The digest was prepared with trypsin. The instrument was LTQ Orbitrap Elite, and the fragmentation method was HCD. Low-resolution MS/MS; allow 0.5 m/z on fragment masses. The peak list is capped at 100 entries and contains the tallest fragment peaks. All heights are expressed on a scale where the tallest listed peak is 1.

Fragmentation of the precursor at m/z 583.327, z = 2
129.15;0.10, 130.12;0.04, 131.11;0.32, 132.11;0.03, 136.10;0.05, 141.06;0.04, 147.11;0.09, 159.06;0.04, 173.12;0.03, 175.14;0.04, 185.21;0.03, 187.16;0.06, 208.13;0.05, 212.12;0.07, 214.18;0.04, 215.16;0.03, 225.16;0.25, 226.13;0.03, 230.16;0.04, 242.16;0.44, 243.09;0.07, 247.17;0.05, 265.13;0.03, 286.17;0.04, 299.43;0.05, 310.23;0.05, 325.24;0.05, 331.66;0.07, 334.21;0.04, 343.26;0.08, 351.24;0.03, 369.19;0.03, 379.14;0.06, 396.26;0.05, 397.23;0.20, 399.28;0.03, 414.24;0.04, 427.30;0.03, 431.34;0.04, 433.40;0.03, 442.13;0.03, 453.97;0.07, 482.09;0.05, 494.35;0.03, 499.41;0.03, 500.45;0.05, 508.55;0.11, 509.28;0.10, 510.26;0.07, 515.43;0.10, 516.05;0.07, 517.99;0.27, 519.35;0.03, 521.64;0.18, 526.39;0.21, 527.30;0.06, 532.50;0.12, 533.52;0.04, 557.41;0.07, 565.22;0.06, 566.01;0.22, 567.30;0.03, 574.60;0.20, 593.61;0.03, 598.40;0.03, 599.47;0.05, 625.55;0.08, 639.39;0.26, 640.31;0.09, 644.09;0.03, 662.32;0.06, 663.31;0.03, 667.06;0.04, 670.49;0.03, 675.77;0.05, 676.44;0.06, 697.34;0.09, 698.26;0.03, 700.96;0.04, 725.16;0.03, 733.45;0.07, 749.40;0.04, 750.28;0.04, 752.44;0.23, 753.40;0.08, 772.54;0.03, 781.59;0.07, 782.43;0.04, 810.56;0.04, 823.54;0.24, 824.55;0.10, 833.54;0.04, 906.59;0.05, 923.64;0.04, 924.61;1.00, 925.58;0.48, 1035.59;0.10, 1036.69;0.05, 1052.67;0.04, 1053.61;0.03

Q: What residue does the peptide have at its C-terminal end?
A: Residue: lysine (K).

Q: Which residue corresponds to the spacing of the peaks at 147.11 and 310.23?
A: The observed gap, 163.12, agrees with the residue mass of tyrosine (Y), 163.06.

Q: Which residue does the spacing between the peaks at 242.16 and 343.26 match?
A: Delta = 101.10; match: threonine (T) (residue mass 101.05).

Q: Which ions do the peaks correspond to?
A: y8 (924.61) | y8 isotope (925.58) | b2 (242.16) | y9-18^2+ (517.99) | y5 (639.39) | b2-17 (225.16) | y7 (823.54) | y6 (752.44) | y4 (526.39) | precursor-18^2+ (574.60) | y3 or b4-17 (397.23) | y9-17 (1035.59) | y7 isotope (824.55) | b5-18 or y4-17 (509.28) | y1-18 (129.15) | y1 (147.11) | y5 isotope (640.31) | y6 isotope (753.40) | b3 (343.26) | b3-18 (325.24) | immonium Y (136.10) | y9-17 isotope (1036.69) | b4-18 (396.26) | y2 (310.23) | y8-18 (906.59) | a2 (214.18) | y9 (1052.67) | b4 (414.24) | y9 isotope (1053.61)

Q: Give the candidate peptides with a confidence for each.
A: LQTAILESYK
How sure: very strong

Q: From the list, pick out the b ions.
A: b2, b3 and b4.

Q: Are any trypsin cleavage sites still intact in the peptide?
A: No, none.

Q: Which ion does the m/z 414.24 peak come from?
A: m/z 414.24 is identified as b4, representing the first 4 residues (LQTA), charge 1+.

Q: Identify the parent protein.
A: Putative septation protein SpoVG (spoVG, B8I060, Ruminiclostridium cellulolyticum), residues 72 to 81.